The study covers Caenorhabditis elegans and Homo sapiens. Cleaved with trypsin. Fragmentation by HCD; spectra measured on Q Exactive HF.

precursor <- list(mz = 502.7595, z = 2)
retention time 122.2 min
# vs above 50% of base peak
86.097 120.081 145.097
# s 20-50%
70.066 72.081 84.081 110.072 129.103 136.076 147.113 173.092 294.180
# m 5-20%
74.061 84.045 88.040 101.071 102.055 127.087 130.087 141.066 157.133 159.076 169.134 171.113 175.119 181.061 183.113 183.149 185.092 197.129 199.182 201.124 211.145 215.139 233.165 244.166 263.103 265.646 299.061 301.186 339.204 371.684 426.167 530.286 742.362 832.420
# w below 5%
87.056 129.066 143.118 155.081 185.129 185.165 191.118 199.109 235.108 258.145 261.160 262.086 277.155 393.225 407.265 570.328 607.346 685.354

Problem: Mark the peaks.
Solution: y1 at 147.11, y2 at 294.18, y3 at 407.27, y4 at 570.33, y5 at 685.35, y6 at 832.42, b2 at 173.09, y1-H2O at 129.10, y1-NH3 at 130.09, y2-NH3 at 277.16, b2-H2O at 155.08, a1 at 74.06, a2 at 145.10, internal-IF-CO at 233.17, internal-FD-CO at 235.11, internal-IF at 261.16, internal-FD at 263.10, internal-FDY at 426.17, imm(K-NH3) at 84.08, imm(L/I) at 86.10, imm(D) at 88.04, imm(F) at 120.08, imm(Y) at 136.08

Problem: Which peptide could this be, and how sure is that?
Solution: TAFDYIFK
Match confidence: 99%

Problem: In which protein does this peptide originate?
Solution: RING-type domain-containing protein (C56A3.4, Q18875, Caenorhabditis elegans), residues 18 to 25.

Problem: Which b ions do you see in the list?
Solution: b2.